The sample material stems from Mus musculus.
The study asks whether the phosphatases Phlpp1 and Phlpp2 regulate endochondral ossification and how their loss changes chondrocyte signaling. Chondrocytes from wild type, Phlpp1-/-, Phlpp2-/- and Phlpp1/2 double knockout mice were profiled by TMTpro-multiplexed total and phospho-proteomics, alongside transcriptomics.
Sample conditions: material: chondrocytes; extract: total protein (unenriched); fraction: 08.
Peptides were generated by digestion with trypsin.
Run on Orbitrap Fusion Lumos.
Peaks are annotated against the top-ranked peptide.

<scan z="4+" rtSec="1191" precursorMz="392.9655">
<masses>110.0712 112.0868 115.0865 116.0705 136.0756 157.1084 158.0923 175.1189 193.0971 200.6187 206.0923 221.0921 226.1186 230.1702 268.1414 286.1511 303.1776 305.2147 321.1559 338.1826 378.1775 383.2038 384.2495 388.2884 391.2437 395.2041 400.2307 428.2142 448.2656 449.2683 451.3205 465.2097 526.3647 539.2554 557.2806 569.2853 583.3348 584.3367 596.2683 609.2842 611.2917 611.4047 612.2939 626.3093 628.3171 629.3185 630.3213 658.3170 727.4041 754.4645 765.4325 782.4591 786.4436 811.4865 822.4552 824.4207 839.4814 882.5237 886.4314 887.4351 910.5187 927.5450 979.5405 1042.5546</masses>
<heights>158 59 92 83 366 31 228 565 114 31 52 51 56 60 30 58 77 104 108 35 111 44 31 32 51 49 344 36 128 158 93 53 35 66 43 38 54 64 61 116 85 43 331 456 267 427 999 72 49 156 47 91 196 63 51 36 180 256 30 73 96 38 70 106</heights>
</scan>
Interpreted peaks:
* 175.12 = y1+
* 400.23 = y3+
* 882.52 = a6+
* 158.09 = y1-NH3+
* 839.48 = b5+
* 110.07 = imm H
* 754.46 = a4+
* 305.21 = cleaved tag
* 910.52 = b6+
* 782.46 = b4+
* 303.18 = y2+
* 811.49 = a5+
* 112.09 = imm R-NH3
* 286.15 = y2-NH3+
* 822.46 = b5-NH3+
* 765.43 = b4-NH3+
* 383.20 = y3-NH3+
* 200.62 = y3++
* 157.11 = y1-H2O+
Putative IDs:
  [TMTpro]-SRPHGAC[Carbamidomethyl]VPQR	firm
Modified residues: a TMTpro tag on the N-terminus and carbamidomethylation on C7; Theoretical neutral mass: 1567.8326 Da; Error: +0.2 ppm; Explained intensity: 32%; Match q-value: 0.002; Neutral mass: 1567.833 Da